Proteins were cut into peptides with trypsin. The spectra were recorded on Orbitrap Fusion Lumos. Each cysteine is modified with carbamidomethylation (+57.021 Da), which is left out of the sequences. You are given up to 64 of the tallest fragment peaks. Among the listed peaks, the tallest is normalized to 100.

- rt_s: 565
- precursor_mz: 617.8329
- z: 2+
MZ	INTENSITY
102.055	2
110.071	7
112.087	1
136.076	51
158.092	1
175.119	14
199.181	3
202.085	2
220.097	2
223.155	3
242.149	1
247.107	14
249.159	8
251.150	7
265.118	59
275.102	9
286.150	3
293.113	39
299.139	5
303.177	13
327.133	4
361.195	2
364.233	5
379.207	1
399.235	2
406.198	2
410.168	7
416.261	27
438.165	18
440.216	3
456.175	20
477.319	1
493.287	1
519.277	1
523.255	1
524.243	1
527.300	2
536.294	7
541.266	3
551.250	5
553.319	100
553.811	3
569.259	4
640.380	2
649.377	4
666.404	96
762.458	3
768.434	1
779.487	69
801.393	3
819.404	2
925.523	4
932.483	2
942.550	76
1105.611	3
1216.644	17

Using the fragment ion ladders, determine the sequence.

Precursor m/z = 617.8329, charge = 2+, neutral mass = 1233.651 Da.

For the y series, read from the C-terminus and start from water plus a proton (19.018):
y1 175.119: +156.101 = R
y2 303.177: +128.058 = Q
y3 416.261: +113.084 = L/I
y4 553.319: +137.058 = H
y5 666.404: +113.085 = L/I
y6 779.487: +113.083 = L/I
y7 942.550: +163.063 = Y
y8 1105.611: +163.061 = Y
From the end of the y ladder to the whole peptide (MH+): 129.05 = E

In the b series, reading runs from the N-terminus and begins at a proton (1.007):
b2 293.113: +292.106 = a gap that may be E + Y (this step gives no order)
b3 456.175: +163.062 = Y
b4 569.259: +113.084 = L/I
b6 819.404: +250.145 = a gap that may be H + L/I (this step gives no order)
b7 932.483: +113.079 = L/I
From the final b ion to the whole peptide (MH+ minus water): 284.16 = a gap that may be Q + R (this step gives no order)

EYYLLHLQR matches; calculated mass 1233.651 Da. The steps do not tell L from I, so the letters chosen there are not shown by the ladders.

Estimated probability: 0.99
Peak labels: 175.119 (y1), 303.177 (y2), 416.261 (y3), 553.319 (y4), 666.404 (y5), 779.487 (y6), 942.550 (y7), 1105.611 (y8), 293.113 (b2), 456.175 (b3), 569.259 (b4), 819.404 (b6), 932.483 (b7), 158.092 (y1-NH3), 286.150 (y2-NH3), 399.235 (y3-NH3), 536.294 (y4-NH3), 649.377 (y5-NH3), 762.458 (y6-NH3), 925.523 (y7-NH3), 275.102 (b2-H2O), 438.165 (b3-H2O), 551.250 (b4-H2O), 801.393 (b6-H2O), 102.055 (a1), 265.118 (a2), 541.266 (a4), 223.155 (int(LH-CO)), 242.149 (int(LQ)), 251.150 (int(LH)), 299.139 (int(YY-CO)), 327.133 (int(YY)), 364.233 (int(LLH)), 379.207 (int(HLQ)), 440.216 (int(YYL)), 477.319 (int(LLHL)), 527.300 (int(YLLH)), 110.071 (imm. H), 112.087 (imm. R-NH3), 136.076 (imm. Y)